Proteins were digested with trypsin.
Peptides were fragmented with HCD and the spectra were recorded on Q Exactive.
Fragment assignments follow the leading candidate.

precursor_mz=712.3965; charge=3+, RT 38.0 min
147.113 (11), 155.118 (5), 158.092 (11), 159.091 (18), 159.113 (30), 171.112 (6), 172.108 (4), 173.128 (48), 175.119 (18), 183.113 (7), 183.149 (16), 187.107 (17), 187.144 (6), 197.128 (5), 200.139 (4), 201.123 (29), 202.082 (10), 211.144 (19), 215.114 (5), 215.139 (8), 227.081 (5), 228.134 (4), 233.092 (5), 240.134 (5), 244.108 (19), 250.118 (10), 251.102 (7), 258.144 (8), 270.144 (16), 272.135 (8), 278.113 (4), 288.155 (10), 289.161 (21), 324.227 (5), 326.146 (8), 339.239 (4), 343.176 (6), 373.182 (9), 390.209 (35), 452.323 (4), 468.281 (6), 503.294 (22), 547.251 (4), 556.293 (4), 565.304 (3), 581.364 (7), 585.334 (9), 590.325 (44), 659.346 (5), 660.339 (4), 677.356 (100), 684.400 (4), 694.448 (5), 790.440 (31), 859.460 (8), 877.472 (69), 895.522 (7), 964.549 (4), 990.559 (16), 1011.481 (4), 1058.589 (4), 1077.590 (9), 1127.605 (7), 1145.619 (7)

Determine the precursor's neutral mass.
Taking the proton mass 1.00728 off the m/z and then multiplying by 3 gives 2134.168 Da.

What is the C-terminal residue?
Arginine, written R.

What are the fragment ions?
y(1) +R = 175.12 | y(3) +GG = 289.16 | y(4) +T = 390.21 | y(5) +L = 503.29 | y(6) +S = 590.33 | y(7) +S = 677.36 | y(8) +L = 790.44 | y(9) +S = 877.47 | y(10) +I = 990.56 | y(11) +S = 1077.59 | b(2) +IP = 211.14 | b(3) +L = 324.23 | b(4) +K = 452.32 | b(5) +E = 581.36 | b(6) +L = 694.45 | b(8) +SN = 895.52 | b(9) +Y = 1058.59 | b(10) +S = 1145.62 | y(1)-NH3 = 158.09 | y(2)-NH3 = 215.11 | y(3)-NH3 = 272.14 | y(4)-NH3 = 373.18 | y(7)-H2O = 659.35 | y(9)-H2O = 859.46 | b(10)-H2O = 1127.61 | a(2) = 183.15 | LS-CO internal = 173.13 | LS-H2O internal = 183.11 | LT-CO internal = 187.14 | LT-H2O internal = 197.13 | LS internal = 201.12 | SN internal = 202.08 | LT internal = 215.14 | YS-H2O internal = 233.09 | KE-H2O internal = 240.13 | NY-CO internal = 250.12 | YS internal = 251.10 | KE internal = 258.14 | SIS-H2O internal = 270.14 | NY internal = 278.11 | SIS internal = 288.16 | PLK internal = 339.24 | PLKE internal = 468.28

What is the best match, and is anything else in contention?
IPLKELSNYSISLSSLTGGR (firm, 99%)

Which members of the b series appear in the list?
b2, b3, b4, b5, b6, b8, b9 and b10.

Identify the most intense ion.
The signal at m/z 677.356 is annotated y(7): the last 7 residues (SSLTGGR), charge 1+.

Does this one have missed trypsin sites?
It contains 1, located after K4.

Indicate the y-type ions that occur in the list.
y1, y3, y4, y5, y6, y7, y8, y9, y10 and y11.